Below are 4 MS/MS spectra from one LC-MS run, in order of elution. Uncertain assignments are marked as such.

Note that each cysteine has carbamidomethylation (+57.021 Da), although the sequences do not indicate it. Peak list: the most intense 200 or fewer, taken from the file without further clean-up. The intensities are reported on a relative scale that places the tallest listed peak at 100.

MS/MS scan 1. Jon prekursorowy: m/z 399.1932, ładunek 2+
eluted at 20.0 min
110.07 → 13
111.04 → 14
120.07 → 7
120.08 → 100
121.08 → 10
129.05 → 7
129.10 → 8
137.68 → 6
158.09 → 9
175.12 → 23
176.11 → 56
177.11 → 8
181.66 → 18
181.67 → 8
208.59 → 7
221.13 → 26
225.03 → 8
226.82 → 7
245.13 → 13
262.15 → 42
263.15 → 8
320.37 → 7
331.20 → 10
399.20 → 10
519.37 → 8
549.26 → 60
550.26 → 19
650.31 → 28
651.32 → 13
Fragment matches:
175.12,y1
262.15,y2
549.26,y5
650.31,y6
158.09,y1-NH3
245.13,y2-NH3
221.13,a2
399.20,precursor 2+
120.08,imm(F)
121.08,imm(F) M+1
263.15,y2 M+1
550.26,y5 M+1
651.32,y6 M+1
Call: FTSAESR
Probability: 70%
Lower-ranked matches: none

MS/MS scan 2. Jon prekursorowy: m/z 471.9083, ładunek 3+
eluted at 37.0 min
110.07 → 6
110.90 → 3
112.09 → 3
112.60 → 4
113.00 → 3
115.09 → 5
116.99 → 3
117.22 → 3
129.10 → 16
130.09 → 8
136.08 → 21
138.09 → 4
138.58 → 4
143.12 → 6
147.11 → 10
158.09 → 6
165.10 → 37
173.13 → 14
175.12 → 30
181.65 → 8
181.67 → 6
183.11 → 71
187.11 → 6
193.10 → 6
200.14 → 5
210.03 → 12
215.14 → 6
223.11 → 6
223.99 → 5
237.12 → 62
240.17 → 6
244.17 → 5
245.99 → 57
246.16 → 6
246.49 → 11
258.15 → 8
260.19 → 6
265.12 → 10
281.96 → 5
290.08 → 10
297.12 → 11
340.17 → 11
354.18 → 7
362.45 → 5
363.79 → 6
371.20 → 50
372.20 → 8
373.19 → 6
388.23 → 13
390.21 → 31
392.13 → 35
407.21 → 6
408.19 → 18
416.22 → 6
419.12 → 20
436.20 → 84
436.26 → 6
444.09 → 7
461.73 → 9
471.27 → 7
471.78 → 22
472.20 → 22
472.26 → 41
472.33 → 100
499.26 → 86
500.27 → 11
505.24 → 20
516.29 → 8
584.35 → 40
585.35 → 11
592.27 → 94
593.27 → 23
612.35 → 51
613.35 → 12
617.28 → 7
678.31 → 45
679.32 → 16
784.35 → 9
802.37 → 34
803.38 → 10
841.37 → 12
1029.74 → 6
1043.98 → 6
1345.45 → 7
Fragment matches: no ion series assigned
Call: no confident match

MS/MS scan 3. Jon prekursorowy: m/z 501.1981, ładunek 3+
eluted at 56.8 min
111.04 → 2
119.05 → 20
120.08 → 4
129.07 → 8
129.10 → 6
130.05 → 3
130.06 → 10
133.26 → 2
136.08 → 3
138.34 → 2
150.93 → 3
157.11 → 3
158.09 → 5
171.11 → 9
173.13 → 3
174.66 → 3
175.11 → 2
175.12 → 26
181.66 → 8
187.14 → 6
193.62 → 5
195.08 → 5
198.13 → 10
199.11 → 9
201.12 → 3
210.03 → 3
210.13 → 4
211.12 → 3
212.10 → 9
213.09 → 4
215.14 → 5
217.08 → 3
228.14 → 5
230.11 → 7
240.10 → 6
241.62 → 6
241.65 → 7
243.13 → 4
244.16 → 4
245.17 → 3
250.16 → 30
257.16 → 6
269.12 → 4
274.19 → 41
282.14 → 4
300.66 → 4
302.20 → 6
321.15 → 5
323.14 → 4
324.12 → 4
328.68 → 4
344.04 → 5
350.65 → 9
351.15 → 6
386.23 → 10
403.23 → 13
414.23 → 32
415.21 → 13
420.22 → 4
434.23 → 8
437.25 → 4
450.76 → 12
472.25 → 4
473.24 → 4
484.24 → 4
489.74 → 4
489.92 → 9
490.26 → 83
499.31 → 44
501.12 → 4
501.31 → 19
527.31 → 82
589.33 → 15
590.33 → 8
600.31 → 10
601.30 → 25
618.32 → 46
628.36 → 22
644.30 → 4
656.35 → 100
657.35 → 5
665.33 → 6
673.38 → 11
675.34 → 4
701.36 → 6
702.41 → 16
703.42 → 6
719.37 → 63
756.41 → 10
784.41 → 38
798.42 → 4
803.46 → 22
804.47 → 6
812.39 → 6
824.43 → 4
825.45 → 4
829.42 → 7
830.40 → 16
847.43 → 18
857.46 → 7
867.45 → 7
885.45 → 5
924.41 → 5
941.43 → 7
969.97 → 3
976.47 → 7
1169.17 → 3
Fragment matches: no ion series assigned
Call: not identified

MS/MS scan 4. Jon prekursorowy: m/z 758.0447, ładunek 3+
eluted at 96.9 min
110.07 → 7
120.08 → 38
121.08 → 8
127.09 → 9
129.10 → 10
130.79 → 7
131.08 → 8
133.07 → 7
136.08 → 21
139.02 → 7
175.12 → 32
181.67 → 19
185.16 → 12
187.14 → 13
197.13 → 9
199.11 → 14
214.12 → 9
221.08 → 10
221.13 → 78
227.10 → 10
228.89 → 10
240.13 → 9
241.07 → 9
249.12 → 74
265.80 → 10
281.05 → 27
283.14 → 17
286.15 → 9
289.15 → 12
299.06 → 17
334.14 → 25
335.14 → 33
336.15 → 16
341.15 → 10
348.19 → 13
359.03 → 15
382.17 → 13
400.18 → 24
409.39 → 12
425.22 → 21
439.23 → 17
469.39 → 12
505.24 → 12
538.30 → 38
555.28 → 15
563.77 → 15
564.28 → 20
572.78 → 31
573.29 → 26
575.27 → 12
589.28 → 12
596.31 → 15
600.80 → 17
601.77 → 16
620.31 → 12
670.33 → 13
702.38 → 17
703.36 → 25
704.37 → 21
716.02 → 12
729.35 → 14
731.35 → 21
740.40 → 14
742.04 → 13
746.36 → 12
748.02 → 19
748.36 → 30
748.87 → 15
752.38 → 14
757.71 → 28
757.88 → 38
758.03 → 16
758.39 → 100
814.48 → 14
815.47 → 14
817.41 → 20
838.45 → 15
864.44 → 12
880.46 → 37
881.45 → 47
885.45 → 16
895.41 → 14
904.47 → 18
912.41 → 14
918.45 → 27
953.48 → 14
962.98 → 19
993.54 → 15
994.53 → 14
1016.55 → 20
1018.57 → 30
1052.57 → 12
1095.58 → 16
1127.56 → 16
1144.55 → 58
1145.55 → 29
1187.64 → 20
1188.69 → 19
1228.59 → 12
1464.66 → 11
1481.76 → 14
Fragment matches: no ion series assigned
Call: no peptide assigned

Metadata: The sample material stems from Mycobacterium tuberculosis H37Rv. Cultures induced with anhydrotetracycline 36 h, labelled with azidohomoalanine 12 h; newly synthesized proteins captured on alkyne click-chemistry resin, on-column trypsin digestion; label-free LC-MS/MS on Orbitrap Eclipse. The peptides come from proteins digested with trypsin. The peptides were measured on Orbitrap Eclipse.